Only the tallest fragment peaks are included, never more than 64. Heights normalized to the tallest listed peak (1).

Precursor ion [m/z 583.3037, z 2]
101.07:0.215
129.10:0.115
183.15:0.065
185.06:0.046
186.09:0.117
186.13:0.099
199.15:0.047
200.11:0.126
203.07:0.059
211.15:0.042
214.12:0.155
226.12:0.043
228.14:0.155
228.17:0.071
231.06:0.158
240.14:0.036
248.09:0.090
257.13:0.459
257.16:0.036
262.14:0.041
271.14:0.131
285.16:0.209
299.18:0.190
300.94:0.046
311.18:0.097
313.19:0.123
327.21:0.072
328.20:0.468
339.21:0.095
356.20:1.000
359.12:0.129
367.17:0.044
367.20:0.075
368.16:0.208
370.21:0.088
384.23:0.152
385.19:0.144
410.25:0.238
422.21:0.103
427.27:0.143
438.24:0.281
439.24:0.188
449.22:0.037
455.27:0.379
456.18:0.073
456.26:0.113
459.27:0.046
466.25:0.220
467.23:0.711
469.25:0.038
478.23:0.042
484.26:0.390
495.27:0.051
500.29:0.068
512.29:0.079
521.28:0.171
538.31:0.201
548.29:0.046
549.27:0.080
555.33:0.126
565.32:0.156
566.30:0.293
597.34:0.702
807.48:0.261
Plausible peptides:
1. DDQPLPPQQK: 99%
PTMs: none
Intensity explained: 18%
Protein match: DUF1456 domain-containing protein (BTBSAS_50117, A0A1D2LB35)
Taxon: Brochothrix thermosphacta
Order not shown by the fragments: P7-K10
Ion assignments: imm Q = 101.07, y1-H2O = 129.10, a2 = 203.07, b2 = 231.06, y5 2+ = 299.18, b3 = 359.12, b4 = 456.18, y4 = 500.29, y5 = 597.34, y7 = 807.48

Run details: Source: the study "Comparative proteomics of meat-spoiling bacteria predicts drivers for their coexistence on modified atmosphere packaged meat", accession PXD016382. Sample details: material: bacterial cells; medium: meat simulation medium; time: exponential growth phase. Protease: trypsin. The instrument in this experiment was Q Exactive HF-X; ions were fragmented by HCD.